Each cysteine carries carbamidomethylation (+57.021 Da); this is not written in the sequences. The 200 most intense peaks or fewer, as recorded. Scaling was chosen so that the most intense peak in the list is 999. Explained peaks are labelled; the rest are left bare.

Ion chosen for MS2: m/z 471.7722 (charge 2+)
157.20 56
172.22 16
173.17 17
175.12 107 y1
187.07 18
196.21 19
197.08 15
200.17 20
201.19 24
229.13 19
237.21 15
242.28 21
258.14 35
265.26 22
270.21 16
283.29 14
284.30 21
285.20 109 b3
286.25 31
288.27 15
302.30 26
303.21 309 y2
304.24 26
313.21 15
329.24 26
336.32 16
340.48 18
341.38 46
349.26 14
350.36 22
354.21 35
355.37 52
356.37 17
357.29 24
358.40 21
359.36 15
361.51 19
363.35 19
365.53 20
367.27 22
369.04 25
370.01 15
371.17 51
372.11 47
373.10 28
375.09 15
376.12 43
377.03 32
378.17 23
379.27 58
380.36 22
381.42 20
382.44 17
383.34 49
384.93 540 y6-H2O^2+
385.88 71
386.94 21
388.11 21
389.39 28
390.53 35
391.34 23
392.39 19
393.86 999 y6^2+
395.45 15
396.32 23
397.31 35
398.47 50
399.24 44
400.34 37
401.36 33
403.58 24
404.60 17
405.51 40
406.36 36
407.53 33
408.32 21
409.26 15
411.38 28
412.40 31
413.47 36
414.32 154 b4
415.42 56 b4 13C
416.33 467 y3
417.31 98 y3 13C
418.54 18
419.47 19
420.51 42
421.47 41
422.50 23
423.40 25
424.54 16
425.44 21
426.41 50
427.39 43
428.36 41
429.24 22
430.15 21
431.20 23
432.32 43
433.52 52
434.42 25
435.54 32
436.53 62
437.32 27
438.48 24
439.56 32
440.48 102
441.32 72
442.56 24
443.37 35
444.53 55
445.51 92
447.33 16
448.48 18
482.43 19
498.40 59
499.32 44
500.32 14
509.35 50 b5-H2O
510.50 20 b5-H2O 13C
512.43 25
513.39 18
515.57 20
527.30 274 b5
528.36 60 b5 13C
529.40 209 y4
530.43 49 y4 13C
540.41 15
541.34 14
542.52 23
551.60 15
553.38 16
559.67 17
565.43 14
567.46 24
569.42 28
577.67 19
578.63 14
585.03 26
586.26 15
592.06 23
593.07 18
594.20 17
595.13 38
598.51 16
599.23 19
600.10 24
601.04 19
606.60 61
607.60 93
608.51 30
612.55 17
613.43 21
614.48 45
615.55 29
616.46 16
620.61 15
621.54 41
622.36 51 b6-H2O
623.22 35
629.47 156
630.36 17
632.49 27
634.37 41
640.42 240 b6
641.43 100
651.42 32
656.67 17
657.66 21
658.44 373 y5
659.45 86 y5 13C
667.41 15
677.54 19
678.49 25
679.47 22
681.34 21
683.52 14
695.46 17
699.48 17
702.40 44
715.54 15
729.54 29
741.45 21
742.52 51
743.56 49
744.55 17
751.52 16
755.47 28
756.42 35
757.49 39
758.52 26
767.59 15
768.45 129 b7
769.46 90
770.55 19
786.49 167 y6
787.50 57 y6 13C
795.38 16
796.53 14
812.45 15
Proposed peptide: GVQEILQR (0.99)
Monoisotopic mass: 941.5294 Da | Precursor error: +0.4 ppm | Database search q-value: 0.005 | Measured neutral mass: 941.530 Da

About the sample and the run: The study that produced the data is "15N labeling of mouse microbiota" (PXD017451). The sample: organism: Mus musculus gut microbiota; material: stool; treatment: 15N-labelled diet; mixture: labelled sample plus unlabelled day 0 reference. Proteins were cut into peptides with trypsin. Measured on LTQ Orbitrap Elite (CID). Expect fragment mass errors of up to 0.5 m/z.